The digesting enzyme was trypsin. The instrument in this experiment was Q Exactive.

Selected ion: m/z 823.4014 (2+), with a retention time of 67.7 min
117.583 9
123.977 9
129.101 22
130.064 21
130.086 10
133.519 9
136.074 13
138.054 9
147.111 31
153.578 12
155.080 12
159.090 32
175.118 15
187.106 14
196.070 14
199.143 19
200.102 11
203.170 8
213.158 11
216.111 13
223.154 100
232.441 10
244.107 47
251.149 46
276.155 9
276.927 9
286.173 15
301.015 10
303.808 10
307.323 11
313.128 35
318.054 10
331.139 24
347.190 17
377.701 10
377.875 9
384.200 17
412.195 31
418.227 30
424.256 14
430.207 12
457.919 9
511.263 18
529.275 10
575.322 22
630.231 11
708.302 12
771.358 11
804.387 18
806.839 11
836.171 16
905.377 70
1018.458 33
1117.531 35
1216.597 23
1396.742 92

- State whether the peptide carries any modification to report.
  No modification to report.

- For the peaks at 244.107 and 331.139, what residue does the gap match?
  For a gap of 87.032, the match is serine (S), with residue mass 87.032.

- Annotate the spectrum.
  905.38 -> y9 | 244.11 -> b2 | 1117.53 -> y11 | 313.13 -> b3-H2O | 1018.46 -> y10 | 159.09 -> immonium W | 412.20 -> b4-H2O | 147.11 -> y1 | 418.23 -> y4 | 331.14 -> b3 | 1216.60 -> y12 | 129.10 -> y1-H2O | 199.14 -> int VV | 511.26 -> b5-H2O | 347.19 -> y3 | 286.17 -> int SVV | 187.11 -> int SV | 216.11 -> a2 | 430.21 -> b4 | 213.16 -> int VI | 529.28 -> b5 | 130.09 -> y1-NH3 | 276.16 -> y2

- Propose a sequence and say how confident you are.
  GWSVVVIGGDEEAAEK (prob. 99%)

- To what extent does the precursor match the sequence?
  The calculated m/z comes out at 823.4070, for an error of -6.8 ppm.

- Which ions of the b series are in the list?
  b2, b3, b4 and b5.

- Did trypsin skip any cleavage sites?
  No, none.